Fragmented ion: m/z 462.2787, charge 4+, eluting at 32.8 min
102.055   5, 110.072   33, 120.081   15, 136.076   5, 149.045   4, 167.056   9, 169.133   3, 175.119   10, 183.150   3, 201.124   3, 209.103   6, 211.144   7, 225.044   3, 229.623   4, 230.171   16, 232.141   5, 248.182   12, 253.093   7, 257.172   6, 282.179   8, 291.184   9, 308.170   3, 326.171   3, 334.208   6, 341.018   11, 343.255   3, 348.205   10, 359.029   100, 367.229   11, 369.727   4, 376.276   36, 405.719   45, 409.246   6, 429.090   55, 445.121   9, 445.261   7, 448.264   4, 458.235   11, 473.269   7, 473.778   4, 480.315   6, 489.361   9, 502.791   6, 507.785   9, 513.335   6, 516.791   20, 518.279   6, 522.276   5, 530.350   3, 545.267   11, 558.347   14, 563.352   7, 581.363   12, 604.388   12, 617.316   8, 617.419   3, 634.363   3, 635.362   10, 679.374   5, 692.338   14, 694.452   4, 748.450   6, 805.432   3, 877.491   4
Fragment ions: 376.276 y1 | 516.791 b5^2 | 230.171 cleaved tag | 604.388 y3 | 507.785 b5-H2O^2 | 489.361 y2 | 409.246 b3^2 | 679.374 b8^2
Plausible peptides:
  [+229.1629]-K[+229.1629]DDQSPLDIK[+229.1629] [fairly confident]
Monoisotopic mass: 1845.0816 Da
Share of listed intensity explained: 16%
Protein match: Microtubule-associated protein 2 (Map2, P15146)
Residues: 1047-1056
Precursor neutral mass: 1845.086 Da

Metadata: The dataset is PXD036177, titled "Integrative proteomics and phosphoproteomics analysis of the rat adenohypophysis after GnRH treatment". The sample material stems from Rattus norvegicus. Sample details: material: adenohypophysis; multiplexed conditions: negative control and GnRH (gonadorelin) treated. Protein digestion was performed with trypsin. Instrument used: Q Exactive HF. Fragmentation used: HCD.